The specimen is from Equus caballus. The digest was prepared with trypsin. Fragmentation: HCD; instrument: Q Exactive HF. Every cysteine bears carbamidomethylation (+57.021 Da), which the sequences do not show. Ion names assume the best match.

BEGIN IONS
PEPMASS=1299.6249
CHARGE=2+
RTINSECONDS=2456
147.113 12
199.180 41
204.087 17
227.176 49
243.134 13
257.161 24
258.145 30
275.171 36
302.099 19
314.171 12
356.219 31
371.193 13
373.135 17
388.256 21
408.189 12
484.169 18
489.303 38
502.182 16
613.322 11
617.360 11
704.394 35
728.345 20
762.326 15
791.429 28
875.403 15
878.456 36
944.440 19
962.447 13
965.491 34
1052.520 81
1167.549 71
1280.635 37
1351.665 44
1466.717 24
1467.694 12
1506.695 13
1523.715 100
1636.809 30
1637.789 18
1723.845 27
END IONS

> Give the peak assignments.
y15 (1523.72), y10 (1052.52), y11 (1167.55), b2 (227.18), y13 (1351.67), a2 (199.18), y4 (489.30), y12 (1280.64), y2 (275.17), y8 (878.46), y6 (704.39), y9 (965.49), b3 (356.22), y16 (1636.81), y2-NH3 (258.15), y7 (791.43), y17 (1723.85), y14 (1466.72), y2-H2O (257.16), y3 (388.26), b7 (728.35), internal GED (302.10), b9-H2O (944.44), internal AGED (373.14), b8 (875.40), b9 (962.45), y15-NH3 (1506.70), internal LEAG (371.19), internal LE (243.13), y1 (147.11), internal LEA (314.17), y5 (617.36), b6 (613.32)

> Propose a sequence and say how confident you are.
* LLEAGEDFSLGDALDSSSSSQTIQK - 99%

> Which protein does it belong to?
Keratin 18 (KRT18, A0A9L0QY80), residues 391 to 415 (not unique: other genes encoding it, 1).